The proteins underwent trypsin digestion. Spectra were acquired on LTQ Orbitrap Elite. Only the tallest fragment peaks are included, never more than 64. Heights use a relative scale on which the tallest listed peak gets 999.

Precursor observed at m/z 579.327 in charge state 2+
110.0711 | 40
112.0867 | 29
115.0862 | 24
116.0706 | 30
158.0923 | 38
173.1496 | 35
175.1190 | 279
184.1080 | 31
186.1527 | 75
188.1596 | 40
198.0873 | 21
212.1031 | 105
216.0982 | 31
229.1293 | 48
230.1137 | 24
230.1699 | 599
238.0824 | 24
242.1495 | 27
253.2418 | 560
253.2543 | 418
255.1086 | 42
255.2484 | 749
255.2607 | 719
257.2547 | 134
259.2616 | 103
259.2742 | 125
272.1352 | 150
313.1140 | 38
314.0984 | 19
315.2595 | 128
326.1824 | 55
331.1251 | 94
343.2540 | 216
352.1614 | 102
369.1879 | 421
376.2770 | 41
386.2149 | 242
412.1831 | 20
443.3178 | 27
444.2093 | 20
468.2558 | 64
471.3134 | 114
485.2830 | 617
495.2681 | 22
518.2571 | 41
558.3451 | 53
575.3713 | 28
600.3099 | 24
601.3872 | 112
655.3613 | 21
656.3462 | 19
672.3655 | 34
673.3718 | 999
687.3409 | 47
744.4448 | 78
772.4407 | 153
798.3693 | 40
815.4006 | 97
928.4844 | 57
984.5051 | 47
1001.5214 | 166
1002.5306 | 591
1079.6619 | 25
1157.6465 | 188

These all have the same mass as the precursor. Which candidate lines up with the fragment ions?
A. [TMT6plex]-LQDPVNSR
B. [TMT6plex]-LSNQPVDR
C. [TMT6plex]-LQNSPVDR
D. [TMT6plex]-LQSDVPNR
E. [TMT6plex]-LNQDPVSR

Option D. Ion types: b and y; matched: 5 for A, 3 for B, 5 for C, 11 for D and 3 for E.

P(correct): 99%
Peak assignments:
112.0867,immonium R-17
158.0923,y1-17
175.1190,y1
230.1699,whole tag
272.1352,y2-17
313.1140,internal QSD-18
315.2595,a1
331.1251,internal QSD
343.2540,b1
369.1879,y3-17
386.2149,y3
443.3178,a2
468.2558,y4-17
471.3134,b2
485.2830,y4
558.3451,b3
600.3099,y5
655.3613,b4-18
656.3462,b4-17
673.3718,b4
687.3409,y6
744.4448,a5
772.4407,b5
798.3693,y7-17
815.4006,y7
1157.6465,parent